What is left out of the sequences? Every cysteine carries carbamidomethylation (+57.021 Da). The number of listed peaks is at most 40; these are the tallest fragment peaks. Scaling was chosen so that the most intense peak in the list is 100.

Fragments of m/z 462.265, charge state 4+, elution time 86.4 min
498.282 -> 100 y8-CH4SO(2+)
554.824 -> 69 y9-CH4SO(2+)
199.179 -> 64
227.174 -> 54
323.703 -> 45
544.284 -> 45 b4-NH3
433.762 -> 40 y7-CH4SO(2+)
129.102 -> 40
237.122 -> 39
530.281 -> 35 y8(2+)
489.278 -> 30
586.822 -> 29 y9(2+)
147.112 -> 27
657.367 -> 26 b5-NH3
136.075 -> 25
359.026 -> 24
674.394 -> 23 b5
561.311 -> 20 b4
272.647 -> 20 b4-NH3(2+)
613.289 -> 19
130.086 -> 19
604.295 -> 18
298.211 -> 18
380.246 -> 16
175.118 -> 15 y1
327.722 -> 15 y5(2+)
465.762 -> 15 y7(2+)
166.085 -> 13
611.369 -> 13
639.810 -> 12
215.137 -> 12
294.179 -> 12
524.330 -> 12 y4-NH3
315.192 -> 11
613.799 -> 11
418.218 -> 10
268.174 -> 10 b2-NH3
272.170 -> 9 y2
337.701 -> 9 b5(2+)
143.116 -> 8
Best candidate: KRFEILQ[Deamidated]M[Oxidation]ELLRPR
Est. probability: 99%
Mods: deamidation on Q7 and oxidation on M8; Chemical formula: C82H140N24O22S; Calculated monoisotopic mass: 1845.0295 Da; Cleavages seen: 7 of 13; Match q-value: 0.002; Neutral mass: 1845.031 Da

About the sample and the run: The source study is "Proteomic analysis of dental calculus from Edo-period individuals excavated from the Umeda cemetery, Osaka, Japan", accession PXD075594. Conditions of this sample: organism: Homo sapiens; material: dental calculus (archaeological). Proteins were subjected to digestion with trypsin. Instrument used: Q Exactive Plus. Fragmentation used: HCD.